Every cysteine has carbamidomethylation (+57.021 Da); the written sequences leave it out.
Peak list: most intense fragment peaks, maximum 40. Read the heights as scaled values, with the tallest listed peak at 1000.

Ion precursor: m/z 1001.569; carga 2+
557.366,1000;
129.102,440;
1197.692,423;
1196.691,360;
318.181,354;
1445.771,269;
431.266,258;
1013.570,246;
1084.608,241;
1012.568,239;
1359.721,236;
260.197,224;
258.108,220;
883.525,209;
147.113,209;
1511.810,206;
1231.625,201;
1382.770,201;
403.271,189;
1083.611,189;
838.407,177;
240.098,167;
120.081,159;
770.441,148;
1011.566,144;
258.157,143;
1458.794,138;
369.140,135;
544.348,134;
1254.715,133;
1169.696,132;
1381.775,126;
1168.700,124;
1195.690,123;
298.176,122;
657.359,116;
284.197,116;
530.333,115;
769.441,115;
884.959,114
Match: LFGLLVKDIEAMDPSILK
Match confidence: 90%
Molecular formula: C93H156N20O26S | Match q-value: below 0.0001 | Species: Homo sapiens
Fragment assignments: 147.113 (y1); 260.197 (y2); 557.366 (y5); 1231.625 (y11); 1359.721 (y12); 1458.794 (y13); 318.181 (b3); 431.266 (b4); 544.348 (b5); 1445.771 (b13); 129.102 (y1-H2O); 657.359 (b12-NH3^2+); 403.271 (a4); 284.197 (internal-GLL); 298.176 (internal-PSI); 120.081 (immonium F)

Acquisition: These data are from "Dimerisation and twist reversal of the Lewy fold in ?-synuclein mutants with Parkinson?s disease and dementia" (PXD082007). Sampled organism(s): Homo sapiens. Experimental condition: material: brain; extract: sarkosyl-insoluble fraction; clinical group: Parkinson's disease; method: label-free LC-MS/MS, Q Exactive Plus. enzyme=trypsin. Peptides were fragmented with HCD.